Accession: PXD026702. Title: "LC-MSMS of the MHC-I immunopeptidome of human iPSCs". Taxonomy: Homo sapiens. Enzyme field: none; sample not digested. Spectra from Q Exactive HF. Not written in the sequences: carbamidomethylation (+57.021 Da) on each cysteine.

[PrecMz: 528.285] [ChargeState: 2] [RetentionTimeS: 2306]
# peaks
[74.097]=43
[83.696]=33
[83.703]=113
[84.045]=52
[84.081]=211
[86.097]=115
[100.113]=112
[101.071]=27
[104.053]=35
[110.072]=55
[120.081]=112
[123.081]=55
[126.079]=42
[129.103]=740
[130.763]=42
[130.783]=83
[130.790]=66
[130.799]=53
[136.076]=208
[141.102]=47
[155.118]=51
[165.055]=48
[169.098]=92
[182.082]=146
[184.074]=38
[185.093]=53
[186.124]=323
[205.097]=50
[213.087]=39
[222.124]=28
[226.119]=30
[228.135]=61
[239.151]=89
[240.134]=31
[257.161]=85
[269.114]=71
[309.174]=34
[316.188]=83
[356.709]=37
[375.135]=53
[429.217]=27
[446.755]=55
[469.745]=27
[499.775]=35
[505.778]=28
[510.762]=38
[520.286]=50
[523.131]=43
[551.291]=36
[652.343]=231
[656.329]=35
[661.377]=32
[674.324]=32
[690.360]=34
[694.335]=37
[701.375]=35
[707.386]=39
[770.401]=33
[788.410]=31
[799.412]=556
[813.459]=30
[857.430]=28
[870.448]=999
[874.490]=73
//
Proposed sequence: GKAFTRVNY (confidence 99%)
Modified residues: none
Molecular formula: C48H74N14O13
Matched intensity: 52%
Source protein: Zinc finger protein 331 (ZNF331, Q9NQX6)
Species: Homo sapiens
Measured neutral mass: 1054.555 Da
Order taken from the database: V7-N8
Annotation: [(84.081, "K-NH3 immonium"), (120.081, "F immonium"), (136.076, "Y immonium"), (169.098, "b2-NH3"), (182.082, "y1"), (186.124, "b2"), (239.151, "b3-H2O"), (240.134, "b3-NH3"), (257.161, "b3"), (499.775, "y8^2"), (551.291, "y4"), (652.343, "y5"), (661.377, "b6"), (799.412, "y6"), (870.448, "y7"), (874.490, "b8")]